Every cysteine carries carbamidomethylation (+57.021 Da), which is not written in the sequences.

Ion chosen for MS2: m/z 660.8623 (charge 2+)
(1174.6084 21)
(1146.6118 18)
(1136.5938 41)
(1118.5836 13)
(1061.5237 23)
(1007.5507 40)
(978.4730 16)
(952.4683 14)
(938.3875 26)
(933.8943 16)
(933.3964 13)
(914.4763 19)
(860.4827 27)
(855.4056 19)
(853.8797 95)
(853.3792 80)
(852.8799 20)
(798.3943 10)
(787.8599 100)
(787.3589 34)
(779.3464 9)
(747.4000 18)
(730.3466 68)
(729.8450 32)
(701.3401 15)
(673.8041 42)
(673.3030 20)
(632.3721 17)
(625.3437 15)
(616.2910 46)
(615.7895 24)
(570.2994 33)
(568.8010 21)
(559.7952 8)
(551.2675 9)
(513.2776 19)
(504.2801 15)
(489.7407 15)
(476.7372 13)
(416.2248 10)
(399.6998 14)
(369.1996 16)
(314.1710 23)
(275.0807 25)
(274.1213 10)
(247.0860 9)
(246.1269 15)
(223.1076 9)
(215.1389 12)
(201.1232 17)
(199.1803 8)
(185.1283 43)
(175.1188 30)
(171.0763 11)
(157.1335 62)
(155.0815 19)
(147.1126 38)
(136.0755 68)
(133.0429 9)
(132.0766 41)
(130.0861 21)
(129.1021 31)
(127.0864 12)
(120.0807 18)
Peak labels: 147.11 = y1, 632.37 = y5, 747.40 = y6, 860.48 = y7, 1007.55 = y8, 504.28 = y8++, 1136.59 = y9, 568.80 = y9++, 625.34 = y10++, 185.13 = b2, 314.17 = b3, 1061.52 = b9, 1174.61 = b10, 129.10 = y1-H2O, 130.09 = y1-NH3, 1118.58 = y9-H2O, 559.80 = y9-H2O++, 157.13 = a2, 1146.61 = a10, 120.08 = immonium F
Top candidate: ALEFLDRESIK
How sure: 99%
Modified residues: none | Precursor error: +1.2 ppm | Matched intensity: 31% | Bonds covered: 8 of 10 | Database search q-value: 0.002 | Cleavage: one end was not made by the enzyme | Residues whose order the peaks leave open: R7-S9

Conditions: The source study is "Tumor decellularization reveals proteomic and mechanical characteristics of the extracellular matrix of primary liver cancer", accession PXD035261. Material from Homo sapiens was analysed. Protease used: trypsin. The peptide ions were fragmented by HCD; the mass spectrometer was Orbitrap Fusion Lumos.